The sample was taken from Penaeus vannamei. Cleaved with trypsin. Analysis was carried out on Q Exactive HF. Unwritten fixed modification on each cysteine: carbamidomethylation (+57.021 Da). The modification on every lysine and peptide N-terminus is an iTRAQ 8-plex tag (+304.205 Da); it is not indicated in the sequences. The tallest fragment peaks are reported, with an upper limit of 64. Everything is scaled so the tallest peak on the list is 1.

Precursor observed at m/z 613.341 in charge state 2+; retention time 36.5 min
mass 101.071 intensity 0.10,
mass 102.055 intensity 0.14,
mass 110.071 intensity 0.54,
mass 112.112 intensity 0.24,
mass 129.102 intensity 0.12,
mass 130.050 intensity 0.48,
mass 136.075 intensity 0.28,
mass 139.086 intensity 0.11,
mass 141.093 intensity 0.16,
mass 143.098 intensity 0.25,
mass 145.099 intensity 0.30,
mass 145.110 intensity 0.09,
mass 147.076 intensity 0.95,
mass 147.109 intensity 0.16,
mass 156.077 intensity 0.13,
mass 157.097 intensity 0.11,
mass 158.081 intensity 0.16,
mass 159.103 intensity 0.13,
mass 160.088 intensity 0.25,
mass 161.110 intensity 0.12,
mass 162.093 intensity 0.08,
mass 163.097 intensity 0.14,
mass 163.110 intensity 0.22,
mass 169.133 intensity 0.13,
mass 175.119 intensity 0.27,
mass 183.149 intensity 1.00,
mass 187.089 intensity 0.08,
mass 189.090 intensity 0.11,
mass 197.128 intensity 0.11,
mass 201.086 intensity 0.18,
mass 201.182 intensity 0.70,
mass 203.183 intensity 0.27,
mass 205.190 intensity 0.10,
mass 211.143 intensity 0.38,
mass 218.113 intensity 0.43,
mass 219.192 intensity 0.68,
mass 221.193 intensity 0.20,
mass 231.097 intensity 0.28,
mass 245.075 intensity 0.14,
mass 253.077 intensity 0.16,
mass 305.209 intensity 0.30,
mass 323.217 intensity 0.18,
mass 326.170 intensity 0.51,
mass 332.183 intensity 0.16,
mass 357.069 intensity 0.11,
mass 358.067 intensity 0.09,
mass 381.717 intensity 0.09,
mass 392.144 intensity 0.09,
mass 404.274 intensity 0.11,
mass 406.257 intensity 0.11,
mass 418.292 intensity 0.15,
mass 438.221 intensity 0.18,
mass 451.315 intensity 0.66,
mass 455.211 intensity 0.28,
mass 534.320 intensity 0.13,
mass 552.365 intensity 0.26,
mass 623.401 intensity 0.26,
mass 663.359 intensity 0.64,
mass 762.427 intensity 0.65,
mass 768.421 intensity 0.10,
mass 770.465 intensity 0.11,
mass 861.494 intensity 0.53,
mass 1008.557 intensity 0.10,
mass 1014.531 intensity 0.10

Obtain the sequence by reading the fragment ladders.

Taking the precursor at m/z 613.341 with its charge of 2+, we get a neutral mass of 1224.667 Da.

Stepping through the b ions from the N-terminus, beginning from a proton (1.007):
b1 406.257: +405.250 = T with the terminal +304.21
b2 534.320: +128.063 = Q
b3 663.359: +129.039 = E
b4 762.427: +99.068 = V
b5 861.494: +99.067 = V
b6 1008.557: +147.063 = F
Between the last b ion and the whole peptide (MH+ - H2O): 199.11 = possibly A + Q (order not shown)

The steps fix TQEVVF<199.11>, where a mass stands for residues that they leave open.

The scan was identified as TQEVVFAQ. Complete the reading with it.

AQ accounts for the 199.11 gap (calc. 199.096).
Whole peptide: calculated 1224.666 Da, measured 1224.667.

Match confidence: secure
Peaks accounted for: y1+ at 147.076, y2+ at 218.113, b1+ at 406.257, b2+ at 534.320, b3+ at 663.359, b4+ at 762.427, b5+ at 861.494, b6+ at 1008.557, y1-NH3+ at 130.050, y2-NH3+ at 201.086, imm(Q) at 101.071, imm(E) at 102.055, cleaved tag at 305.209